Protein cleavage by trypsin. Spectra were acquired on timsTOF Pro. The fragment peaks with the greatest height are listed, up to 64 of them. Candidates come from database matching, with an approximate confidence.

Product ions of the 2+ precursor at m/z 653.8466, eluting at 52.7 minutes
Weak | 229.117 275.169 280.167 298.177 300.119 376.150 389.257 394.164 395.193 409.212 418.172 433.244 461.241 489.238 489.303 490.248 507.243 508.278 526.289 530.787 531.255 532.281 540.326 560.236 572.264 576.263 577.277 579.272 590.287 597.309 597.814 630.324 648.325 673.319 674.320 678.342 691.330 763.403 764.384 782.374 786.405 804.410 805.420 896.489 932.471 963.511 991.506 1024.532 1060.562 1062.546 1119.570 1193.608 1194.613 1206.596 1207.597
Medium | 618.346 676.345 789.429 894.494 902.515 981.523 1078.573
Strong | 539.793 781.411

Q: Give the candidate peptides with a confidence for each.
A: {"LDPSIYETLQK": "confident, 99%"}

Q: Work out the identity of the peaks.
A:
  275.17 y2
  489.30 y4
  618.35 y5
  781.41 y6
  894.49 y7
  981.52 y8
  1078.57 y9
  539.79 y9++
  1193.61 y10
  597.31 y10++
  229.12 b2
  526.29 b5
  763.40 y6-H2O
  764.38 y6-NH3
  963.51 y8-H2O
  1060.56 y9-H2O
  530.79 y9-H2O++
  395.19 b4-H2O
  508.28 b5-H2O
  298.18 a3
  300.12 internal-DPS
  376.15 internal-YET-H2O
  394.16 internal-YET
  461.24 internal-PSIY
  507.24 internal-IYET
  590.29 internal-PSIYE
  691.33 internal-PSIYET
Probable co-eluting peptide: VSGC[Carbamidomethyl]LIVC[Carbamidomethyl]IER (2+, m/z 653.34): y4 577.28, b6 630.32, y5 676.35, y6 789.43, y7 902.52, y8 1062.55, y9 1119.57, y10 1206.60